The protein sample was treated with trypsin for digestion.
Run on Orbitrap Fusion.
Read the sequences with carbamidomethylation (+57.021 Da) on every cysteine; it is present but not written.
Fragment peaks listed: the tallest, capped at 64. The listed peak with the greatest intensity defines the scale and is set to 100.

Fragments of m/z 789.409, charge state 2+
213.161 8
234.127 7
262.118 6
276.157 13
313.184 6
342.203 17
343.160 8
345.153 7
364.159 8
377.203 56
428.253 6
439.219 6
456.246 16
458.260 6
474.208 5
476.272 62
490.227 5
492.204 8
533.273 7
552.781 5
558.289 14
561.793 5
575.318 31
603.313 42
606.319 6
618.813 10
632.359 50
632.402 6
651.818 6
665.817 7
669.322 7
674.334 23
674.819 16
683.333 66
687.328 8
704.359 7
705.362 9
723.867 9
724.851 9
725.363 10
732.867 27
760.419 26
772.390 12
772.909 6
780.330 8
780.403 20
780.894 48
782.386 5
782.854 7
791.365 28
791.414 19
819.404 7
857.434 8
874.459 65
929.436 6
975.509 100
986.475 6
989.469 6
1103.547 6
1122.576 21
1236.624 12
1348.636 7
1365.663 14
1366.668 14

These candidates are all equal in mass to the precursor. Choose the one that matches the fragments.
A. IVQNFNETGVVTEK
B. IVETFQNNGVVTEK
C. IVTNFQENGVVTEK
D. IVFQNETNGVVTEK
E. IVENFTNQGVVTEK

Choice E (IVENFTNQGVVTEK). The b and y ions that match come to 8 for A, 11 for B, 10 for C, 8 for D and 19 for E.

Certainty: 99%
What each peak is:
975.509  y9
683.333  y12(2+)
874.459  y8
476.272  y4
377.203  y3
632.359  y6
780.894  prec-NH3(2+)
603.313  b5
575.318  a5
732.867  y13(2+)
760.419  y7
674.334  y12-H2O(2+)
1122.576  y10
780.403  prec-H2O(2+)
342.203  b3
456.246  b4
674.819  y12-NH3(2+)
1366.668  y12 isotope
1365.663  y12
276.157  y2
1236.624  y11
618.813  y11(2+)
723.867  y13-H2O(2+)
687.328  b6-NH3
857.434  y8-NH3
343.160  int VEN
213.161  b2
704.359  b6
1348.636  y12-NH3
428.253  a4
929.436  b8-NH3
262.118  int NF
458.260  y4-H2O
439.219  b4-NH3
561.793  y10(2+)
490.227  int VENF
552.781  y10-H2O(2+)